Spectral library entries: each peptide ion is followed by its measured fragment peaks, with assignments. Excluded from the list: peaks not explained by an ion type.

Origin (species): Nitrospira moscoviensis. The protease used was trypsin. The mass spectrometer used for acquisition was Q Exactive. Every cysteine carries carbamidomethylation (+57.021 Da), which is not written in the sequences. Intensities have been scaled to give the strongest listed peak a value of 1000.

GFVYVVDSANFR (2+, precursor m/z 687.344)
<pre>
peak 120.080 321 "imm. F"
peak 136.075 395 "imm. Y"
peak 158.091 42 "y1-NH3+"
peak 175.118 205 "y1+"
peak 177.101 632 "a2+"
peak 205.096 1000 "b2+"
peak 235.143 498 "internal-VY-CO"
peak 263.138 378 "internal-VY"
peak 304.164 784 "b3+"
peak 322.187 70 "y2+"
peak 362.205 51 "internal-VYV"
peak 419.199 76 "y3-NH3+"
peak 436.228 67 "y3+"
peak 439.232 137 "a4+"
peak 467.227 120 "b4+"
peak 507.266 82 "y4+"
peak 538.301 47 "a5+"
peak 566.291 42 "b5+"
peak 594.297 853 "y5+"
peak 709.323 500 "y6+"
peak 808.390 917 "y7+"
peak 907.459 552 "y8+"
peak 1070.521 504 "y9+"
peak 1169.592 54 "y10+"
</pre>
Reliability: near certain, 99%